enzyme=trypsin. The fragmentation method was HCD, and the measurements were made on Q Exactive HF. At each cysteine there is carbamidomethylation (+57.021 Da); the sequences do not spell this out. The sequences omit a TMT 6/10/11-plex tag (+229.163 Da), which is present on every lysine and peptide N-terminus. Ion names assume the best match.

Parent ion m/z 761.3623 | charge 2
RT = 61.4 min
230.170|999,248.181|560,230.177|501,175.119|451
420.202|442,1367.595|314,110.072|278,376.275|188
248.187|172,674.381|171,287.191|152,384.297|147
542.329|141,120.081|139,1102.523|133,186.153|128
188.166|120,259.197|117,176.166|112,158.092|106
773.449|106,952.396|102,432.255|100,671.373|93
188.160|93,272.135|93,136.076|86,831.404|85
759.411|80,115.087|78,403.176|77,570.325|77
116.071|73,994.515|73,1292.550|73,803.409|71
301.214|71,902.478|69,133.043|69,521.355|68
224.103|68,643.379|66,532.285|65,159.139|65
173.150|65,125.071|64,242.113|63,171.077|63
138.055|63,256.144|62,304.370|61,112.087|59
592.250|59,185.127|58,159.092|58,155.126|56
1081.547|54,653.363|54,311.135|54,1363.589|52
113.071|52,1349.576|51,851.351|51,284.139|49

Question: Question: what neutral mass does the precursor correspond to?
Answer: Subtract 1.00728 from the m/z and multiply the result by 2: 1520.710 Da.

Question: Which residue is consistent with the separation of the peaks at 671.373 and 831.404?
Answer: That is a gap of 160.031, so it matches cysteine (C) with carbamidomethylation (residue mass 160.031).

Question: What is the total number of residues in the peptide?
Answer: The peptide is 11 residues long.

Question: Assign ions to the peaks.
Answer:
175.119 y1 +R
420.202 y3 +MN
592.250 y5 +GD
851.351 y7 +CV
952.396 y8 +T
287.191 b1 +G
570.325 b3 +PW
671.373 b4 +T
831.404 b5 +C
1102.523 b8 +VGD
158.092 y1-NH3
272.135 y2-NH3
403.176 y3-NH3
653.363 b4-H2O
259.197 a1
542.329 a3
643.379 a4
803.409 a5
112.087 immonium R-NH3
133.043 immonium C(cam)
159.092 immonium W
230.170 intact tag

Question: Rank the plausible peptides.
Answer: GPWTCVGDMNR
Confidence: firm

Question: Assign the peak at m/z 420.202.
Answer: At m/z 420.202: y3, corresponding to the last 3 residues (MNR), charge 1+.

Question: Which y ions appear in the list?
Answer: y1, y3, y5, y7 and y8.

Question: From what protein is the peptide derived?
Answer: Deoxyribonuclease-2-alpha (DNASE2, O00115), residues 304 to 314.

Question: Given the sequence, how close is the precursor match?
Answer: Calculated m/z: 761.3606; error: +2.2 ppm.